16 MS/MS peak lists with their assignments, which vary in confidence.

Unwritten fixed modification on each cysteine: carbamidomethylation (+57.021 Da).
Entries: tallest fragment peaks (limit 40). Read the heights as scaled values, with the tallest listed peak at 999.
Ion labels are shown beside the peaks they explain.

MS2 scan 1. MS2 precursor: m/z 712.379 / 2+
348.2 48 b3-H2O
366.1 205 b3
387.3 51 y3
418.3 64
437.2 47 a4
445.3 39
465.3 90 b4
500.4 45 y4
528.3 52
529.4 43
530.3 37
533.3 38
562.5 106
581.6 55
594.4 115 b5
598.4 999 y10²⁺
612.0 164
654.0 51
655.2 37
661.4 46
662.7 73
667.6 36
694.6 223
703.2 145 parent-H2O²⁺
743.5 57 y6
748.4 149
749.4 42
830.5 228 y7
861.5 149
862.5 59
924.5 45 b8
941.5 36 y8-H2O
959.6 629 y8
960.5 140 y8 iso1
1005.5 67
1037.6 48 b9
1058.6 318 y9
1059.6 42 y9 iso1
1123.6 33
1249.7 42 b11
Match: VEHVESNEILVR (0.99)
Share of listed intensity explained: 68%
Neutral mass: 1422.743 Da

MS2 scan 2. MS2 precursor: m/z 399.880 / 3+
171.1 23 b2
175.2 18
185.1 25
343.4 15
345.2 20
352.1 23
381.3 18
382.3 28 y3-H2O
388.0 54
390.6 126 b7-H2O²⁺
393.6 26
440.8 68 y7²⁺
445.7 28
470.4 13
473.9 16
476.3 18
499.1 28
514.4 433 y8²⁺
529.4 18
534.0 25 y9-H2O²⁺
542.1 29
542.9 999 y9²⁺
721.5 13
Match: IGFSTYERPK (0.90)
Share of listed intensity explained: 83%
Neutral mass: 1196.618 Da

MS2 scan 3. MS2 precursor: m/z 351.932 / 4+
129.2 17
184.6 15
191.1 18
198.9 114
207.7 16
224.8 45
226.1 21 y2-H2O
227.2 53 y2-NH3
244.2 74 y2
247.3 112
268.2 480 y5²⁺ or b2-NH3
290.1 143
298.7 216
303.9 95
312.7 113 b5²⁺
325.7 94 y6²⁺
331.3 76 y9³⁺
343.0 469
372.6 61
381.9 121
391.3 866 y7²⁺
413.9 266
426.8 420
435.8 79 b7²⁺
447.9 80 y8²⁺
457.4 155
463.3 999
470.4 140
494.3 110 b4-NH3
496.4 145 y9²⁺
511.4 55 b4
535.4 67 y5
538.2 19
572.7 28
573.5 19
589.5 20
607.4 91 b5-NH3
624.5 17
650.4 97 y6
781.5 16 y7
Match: QREPLMDGPHPK (0.99)
Share of listed intensity explained: 42%
Neutral mass: 1403.699 Da

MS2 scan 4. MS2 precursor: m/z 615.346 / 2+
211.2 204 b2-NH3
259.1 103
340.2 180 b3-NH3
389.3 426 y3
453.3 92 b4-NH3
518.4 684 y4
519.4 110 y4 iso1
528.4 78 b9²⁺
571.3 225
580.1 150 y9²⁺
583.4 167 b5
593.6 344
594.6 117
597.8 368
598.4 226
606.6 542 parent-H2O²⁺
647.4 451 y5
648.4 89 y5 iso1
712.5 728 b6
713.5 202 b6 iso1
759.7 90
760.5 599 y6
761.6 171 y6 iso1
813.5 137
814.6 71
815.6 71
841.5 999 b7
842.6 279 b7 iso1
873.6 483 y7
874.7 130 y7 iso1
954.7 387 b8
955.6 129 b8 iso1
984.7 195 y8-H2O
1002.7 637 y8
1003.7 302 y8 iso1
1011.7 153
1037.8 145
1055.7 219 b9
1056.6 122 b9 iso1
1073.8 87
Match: AREIIEEITR (0.99)
Share of listed intensity explained: 80%
Neutral mass: 1228.677 Da

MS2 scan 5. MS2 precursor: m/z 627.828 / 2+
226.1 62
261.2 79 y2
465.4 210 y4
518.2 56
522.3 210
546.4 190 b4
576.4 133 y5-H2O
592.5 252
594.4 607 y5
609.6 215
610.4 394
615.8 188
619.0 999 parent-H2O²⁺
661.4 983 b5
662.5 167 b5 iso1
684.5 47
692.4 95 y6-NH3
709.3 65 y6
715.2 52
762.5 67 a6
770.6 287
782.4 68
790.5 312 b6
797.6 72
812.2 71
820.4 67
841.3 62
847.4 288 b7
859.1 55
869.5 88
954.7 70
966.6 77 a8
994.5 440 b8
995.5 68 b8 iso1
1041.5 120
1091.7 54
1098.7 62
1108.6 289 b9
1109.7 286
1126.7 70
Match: RYLLDEGFNK (0.99)
Share of listed intensity explained: 64%
Neutral mass: 1253.641 Da

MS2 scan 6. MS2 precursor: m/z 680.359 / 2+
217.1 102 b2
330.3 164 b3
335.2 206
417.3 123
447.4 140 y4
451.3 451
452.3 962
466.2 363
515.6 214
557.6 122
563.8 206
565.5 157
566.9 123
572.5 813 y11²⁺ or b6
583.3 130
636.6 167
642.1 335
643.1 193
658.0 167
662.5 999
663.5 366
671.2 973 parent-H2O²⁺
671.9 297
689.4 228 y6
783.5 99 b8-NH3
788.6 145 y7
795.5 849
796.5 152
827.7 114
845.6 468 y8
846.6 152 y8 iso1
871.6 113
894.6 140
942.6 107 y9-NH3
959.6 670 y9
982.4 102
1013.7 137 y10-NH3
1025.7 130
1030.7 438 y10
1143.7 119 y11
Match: SELANGVEIDGKK (0.99)
Share of listed intensity explained: 40%
Neutral mass: 1358.703 Da

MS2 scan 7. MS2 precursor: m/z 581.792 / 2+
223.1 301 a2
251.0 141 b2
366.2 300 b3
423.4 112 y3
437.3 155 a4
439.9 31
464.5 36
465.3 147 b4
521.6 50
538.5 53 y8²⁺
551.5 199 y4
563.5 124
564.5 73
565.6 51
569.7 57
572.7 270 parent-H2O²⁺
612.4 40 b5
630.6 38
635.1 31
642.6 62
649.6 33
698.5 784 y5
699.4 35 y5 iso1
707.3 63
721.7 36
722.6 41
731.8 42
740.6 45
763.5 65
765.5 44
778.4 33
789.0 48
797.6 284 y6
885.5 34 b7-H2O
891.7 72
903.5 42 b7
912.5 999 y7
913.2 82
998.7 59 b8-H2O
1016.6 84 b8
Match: SYDVFQYLK (0.99)
Share of listed intensity explained: 78%
Neutral mass: 1161.569 Da

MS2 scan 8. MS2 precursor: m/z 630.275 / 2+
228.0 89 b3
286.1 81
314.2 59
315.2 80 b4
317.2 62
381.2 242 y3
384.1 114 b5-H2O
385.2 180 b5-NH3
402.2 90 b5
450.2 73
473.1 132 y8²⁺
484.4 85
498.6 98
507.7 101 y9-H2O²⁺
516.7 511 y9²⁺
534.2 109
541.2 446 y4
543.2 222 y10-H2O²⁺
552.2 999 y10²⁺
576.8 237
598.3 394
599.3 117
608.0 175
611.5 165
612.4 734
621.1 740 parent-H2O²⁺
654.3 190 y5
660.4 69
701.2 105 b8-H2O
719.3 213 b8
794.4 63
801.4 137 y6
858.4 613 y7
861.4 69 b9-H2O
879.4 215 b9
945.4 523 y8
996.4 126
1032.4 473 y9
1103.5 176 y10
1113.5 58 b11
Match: GVASSGM(ox)ICSM(ox)K (0.99)
Share of listed intensity explained: 72%
Neutral mass: 1258.535 Da

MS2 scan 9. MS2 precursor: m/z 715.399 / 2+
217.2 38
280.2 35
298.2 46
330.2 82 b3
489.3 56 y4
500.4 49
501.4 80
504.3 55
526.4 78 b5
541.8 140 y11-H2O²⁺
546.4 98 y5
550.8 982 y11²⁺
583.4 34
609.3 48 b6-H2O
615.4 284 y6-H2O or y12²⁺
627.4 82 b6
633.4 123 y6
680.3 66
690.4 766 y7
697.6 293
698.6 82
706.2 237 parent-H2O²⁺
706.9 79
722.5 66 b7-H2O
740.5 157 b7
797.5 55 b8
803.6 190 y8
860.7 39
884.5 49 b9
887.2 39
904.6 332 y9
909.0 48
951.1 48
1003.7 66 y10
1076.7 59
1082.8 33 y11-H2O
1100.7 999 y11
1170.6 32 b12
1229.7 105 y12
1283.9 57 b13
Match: SLEPVTIGSGTQIK (0.99)
Share of listed intensity explained: 82%
Neutral mass: 1428.783 Da

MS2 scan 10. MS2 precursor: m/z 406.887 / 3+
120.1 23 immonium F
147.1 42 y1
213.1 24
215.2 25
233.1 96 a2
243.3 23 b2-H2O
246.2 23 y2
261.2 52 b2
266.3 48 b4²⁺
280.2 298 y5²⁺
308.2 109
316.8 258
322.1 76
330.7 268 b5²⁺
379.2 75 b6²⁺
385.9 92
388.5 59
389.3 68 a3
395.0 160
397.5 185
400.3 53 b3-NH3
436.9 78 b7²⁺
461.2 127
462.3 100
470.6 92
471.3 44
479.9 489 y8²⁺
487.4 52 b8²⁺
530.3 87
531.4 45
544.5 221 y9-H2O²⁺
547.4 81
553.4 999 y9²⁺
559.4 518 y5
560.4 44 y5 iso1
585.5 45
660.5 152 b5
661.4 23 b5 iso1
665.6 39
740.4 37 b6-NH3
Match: LFRNEPDTVK (0.99)
Share of listed intensity explained: 69%
Neutral mass: 1217.639 Da

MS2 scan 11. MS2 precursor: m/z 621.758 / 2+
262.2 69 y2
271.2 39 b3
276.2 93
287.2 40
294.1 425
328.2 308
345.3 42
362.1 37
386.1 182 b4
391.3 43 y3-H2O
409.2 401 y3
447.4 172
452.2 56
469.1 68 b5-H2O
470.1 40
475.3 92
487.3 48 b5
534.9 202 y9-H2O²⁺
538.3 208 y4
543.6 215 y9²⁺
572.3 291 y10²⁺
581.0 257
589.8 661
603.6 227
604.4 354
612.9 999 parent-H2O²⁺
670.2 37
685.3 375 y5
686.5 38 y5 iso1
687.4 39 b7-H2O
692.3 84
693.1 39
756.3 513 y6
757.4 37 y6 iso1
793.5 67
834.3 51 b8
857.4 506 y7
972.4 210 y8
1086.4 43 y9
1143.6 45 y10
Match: VGNDTAM(ox)EM(ox)SR (0.99)
Share of listed intensity explained: 60%
Neutral mass: 1241.501 Da

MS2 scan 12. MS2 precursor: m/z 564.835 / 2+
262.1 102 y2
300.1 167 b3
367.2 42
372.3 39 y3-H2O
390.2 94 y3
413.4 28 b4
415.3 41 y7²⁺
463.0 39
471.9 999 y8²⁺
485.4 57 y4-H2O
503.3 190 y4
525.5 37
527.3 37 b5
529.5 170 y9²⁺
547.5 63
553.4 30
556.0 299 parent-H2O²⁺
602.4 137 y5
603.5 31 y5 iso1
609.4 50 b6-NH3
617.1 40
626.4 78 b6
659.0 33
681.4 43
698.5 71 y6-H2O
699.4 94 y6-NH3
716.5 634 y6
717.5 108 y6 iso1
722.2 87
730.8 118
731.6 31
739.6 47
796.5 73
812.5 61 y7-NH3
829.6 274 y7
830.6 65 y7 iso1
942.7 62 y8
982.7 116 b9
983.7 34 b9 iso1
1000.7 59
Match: ADLLNVLKDK (0.99)
Share of listed intensity explained: 84%
Neutral mass: 1127.655 Da

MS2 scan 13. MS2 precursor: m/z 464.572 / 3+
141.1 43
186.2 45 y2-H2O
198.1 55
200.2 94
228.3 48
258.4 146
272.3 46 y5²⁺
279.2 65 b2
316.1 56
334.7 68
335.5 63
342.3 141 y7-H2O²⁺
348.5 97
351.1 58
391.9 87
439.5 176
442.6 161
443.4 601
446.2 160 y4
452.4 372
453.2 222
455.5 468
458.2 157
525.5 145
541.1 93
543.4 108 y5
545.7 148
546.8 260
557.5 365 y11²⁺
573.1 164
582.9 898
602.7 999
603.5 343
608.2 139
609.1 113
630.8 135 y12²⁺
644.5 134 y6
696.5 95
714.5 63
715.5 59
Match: MM(ox)IALDGTPNKGK (0.75); alternatively M(ox)MIALDGTPNKGK (0.10)
Same sequence; the site is what is uncertain.
Neutral mass: 1390.694 Da

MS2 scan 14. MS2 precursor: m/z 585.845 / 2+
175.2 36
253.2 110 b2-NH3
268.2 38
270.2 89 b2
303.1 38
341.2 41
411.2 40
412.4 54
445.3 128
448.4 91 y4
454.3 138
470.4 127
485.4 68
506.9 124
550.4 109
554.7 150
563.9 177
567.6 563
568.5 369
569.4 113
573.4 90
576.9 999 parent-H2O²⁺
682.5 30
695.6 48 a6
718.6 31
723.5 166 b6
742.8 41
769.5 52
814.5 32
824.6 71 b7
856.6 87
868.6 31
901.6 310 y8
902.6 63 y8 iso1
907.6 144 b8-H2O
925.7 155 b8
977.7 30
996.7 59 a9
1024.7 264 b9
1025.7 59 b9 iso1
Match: IRPINETTVK (0.99)
Share of listed intensity explained: 49%
Neutral mass: 1169.675 Da

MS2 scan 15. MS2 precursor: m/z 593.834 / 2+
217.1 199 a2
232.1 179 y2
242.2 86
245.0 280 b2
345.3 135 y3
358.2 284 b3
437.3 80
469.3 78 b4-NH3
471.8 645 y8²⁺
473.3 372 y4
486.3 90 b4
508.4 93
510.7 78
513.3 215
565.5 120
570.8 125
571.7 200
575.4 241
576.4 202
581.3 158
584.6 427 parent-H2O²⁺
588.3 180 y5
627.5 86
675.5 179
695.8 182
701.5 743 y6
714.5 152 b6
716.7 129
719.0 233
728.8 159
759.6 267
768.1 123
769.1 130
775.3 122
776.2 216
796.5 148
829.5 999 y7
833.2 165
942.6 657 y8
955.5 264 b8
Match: MLIQLDQIGR (0.99)
Share of listed intensity explained: 60%
Neutral mass: 1185.653 Da

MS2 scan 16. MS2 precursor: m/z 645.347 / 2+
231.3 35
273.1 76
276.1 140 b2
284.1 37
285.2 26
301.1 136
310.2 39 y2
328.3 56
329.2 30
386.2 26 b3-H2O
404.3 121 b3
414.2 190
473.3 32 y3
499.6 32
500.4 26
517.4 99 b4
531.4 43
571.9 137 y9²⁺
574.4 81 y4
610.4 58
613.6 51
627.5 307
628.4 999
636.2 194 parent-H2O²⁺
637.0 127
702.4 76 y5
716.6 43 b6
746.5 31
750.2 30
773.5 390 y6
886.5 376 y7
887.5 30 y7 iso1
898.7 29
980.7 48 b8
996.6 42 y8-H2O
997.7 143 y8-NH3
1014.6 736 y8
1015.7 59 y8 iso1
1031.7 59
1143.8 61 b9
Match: FKQIAQTYYK (0.99)
Share of listed intensity explained: 55%
Neutral mass: 1288.679 Da

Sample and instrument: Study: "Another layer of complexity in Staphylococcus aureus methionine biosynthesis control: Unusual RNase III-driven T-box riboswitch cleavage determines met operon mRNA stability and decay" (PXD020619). Species: Staphylococcus aureus subsp. aureus str. Newman. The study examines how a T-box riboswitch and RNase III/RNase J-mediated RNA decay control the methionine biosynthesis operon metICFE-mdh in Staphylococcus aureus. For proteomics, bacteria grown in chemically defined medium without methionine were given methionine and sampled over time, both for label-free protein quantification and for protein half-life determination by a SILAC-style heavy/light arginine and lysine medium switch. enzyme=trypsin. Fragment masses are of low resolution, good to about 0.5 m/z.